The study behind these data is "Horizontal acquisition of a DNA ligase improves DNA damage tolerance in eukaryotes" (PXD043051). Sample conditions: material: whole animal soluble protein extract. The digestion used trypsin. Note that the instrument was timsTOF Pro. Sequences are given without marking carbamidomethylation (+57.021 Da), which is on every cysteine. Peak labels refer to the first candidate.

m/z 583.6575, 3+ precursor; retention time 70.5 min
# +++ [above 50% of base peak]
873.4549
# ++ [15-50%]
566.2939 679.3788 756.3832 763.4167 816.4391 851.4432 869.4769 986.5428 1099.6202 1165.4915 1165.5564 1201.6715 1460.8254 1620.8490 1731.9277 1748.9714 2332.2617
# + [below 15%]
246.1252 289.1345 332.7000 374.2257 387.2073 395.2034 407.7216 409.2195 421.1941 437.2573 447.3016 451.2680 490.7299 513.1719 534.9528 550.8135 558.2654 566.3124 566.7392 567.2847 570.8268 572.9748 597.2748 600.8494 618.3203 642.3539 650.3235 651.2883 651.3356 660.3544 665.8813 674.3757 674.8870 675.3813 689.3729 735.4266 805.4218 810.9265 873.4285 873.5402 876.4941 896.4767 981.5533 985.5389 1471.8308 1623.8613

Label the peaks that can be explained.
mz,ion
289.1345,b2
374.2257,a3
451.2680,y3
566.2939,y4
600.8494,y10^2+
650.3235,b5
674.3757,y11^2+
679.3788,y5
735.4266,a6
763.4167,b6
810.9265,y13^2+
816.4391,y6
873.4549,y7
876.4941,b7
986.5428,y8
1099.6202,y9
1460.8254,y12
1620.8490,y13

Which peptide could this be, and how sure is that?
KCLFTLLGHLDYIR (prob. 99%)

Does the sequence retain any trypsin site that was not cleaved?
1 left uncut: after K1.

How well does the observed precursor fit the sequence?
Referenced to the computed m/z of 583.6554, the error is +3.6 ppm.

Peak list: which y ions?
y3, y4, y5, y6, y7, y8, y9, y10, y11, y12 and y13.

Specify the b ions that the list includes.
b2, b5, b6 and b7.